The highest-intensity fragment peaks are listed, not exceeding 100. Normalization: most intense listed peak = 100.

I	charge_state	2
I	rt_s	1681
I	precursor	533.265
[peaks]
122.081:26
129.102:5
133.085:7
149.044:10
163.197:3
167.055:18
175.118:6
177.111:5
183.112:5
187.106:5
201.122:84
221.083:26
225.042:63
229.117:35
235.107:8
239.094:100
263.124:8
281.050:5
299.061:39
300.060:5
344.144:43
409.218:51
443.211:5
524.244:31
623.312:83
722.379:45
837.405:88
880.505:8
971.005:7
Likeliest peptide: DLDVVDSFR (prob. 0.99)
Mods: none
Elemental formula: C46H72N12O17
Monoisotopic mass: 1064.5138 Da
Share of listed intensity explained: 58%
Cleavages seen: 6 of 8
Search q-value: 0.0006
Neutral mass: 1064.515 Da
Assigned peaks: 175.118 y1; 409.218 y3; 524.244 y4; 623.312 y5; 722.379 y6; 837.405 y7; 229.117 b2; 344.144 b3; 443.211 b4; 201.122 a2; 235.107 internal-SF

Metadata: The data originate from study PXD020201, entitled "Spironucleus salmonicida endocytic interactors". Organism(s): Spironucleus salmonicida. Native anti-HA co-immunoprecipitation from wild-type and HA-CHC transgenic S. salmonicida trophozoites without cross-linking; SDS-PAGE, Instant blue staining, in-gel trypsin digestion; label-free LC-MS/MS on Orbitrap Fusion Lumos; Scaffold spectral-count filtering. Sample details: extract: native anti-HA co-immunoprecipitation eluate. The protease here was trypsin. Spectra were acquired on Orbitrap Fusion Lumos.